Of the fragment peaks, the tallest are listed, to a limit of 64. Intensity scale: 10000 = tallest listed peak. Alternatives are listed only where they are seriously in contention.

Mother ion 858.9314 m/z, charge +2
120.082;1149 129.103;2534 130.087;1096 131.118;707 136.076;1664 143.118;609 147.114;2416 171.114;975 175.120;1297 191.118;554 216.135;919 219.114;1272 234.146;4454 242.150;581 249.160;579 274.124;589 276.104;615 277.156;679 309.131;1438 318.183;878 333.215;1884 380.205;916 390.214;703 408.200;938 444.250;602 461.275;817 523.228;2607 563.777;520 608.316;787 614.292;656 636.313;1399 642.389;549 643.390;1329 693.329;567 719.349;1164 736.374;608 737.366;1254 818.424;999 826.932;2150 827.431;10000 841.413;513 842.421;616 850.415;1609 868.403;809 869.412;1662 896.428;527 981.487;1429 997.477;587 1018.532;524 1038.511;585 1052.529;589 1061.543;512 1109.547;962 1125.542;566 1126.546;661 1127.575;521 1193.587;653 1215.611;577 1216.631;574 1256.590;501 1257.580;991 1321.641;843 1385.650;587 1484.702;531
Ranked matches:
1) GGH[Carbamidomethyl]VDLTMLGAM[Oxidation]QVSK (0.45)
2) [Carbamidomethyl]-GGHVDLTMLGAM[Oxidation]QVSK (0.25)
Measured neutral mass: 1715.848 Da
Assignments (top candidate):
120.082;1149(unknown) 129.103;2534(y1-H2O) 130.087;1096(y1-NH3) 131.118;707(unknown) 136.076;1664(unknown) 143.118;609(unknown) 147.114;2416(y1) 171.114;975(unknown) 175.120;1297(unknown) 191.118;554(unknown) 216.135;919(y2-H2O) 219.114;1272(unknown) 234.146;4454(y2) 242.150;581(int(LGA)) 249.160;579(unknown) 274.124;589(unknown) 276.104;615(int(GAM[Oxidation])) 277.156;679(unknown) 309.131;1438(b3) 318.183;878(unknown) 333.215;1884(y3) 380.205;916(a4) 390.214;703(unknown) 408.200;938(b4) 444.250;602(y4-NH3) 461.275;817(y4) 523.228;2607(b5) 563.777;520(unknown) 608.316;787(y5) 614.292;656(unknown) 636.313;1399(b6) 642.389;549(unknown) 643.390;1329(unknown) 693.329;567(unknown) 719.349;1164(b7-H2O) 736.374;608(y7) 737.366;1254(b7) 818.424;999(unknown) 826.932;2150(prec-CH4SO 2+) 827.431;10000(unknown) 841.413;513(unknown) 842.421;616(unknown) 850.415;1609(prec-NH3 2+) 868.403;809(b8) 869.412;1662(unknown) 896.428;527(unknown) 981.487;1429(b9) 997.477;587(unknown) 1018.532;524(unknown) 1038.511;585(b10) 1052.529;589(unknown) 1061.543;512(unknown) 1109.547;962(b11) 1125.542;566(unknown) 1126.546;661(unknown) 1127.575;521(unknown) 1193.587;653(unknown) 1215.611;577(unknown) 1216.631;574(unknown) 1256.590;501(b12) 1257.580;991(unknown) 1321.641;843(unknown) 1385.650;587(unknown) 1484.702;531(unknown)

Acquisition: Source species: Homo sapiens. The study asks how the ketone body enzyme OXCT1, which enters the nucleus after glucose deprivation, acts in liver cancer cells and affects immunotherapy response. Flag-tagged OXCT1 or empty vector was expressed in Huh7 cells with or without glucose deprivation, and interacting proteins were identified by Flag immunoprecipitation and mass spectrometry. The protein sample was treated with trypsin for digestion. Which instrument and fragmentation? Q Exactive HF-X and HCD.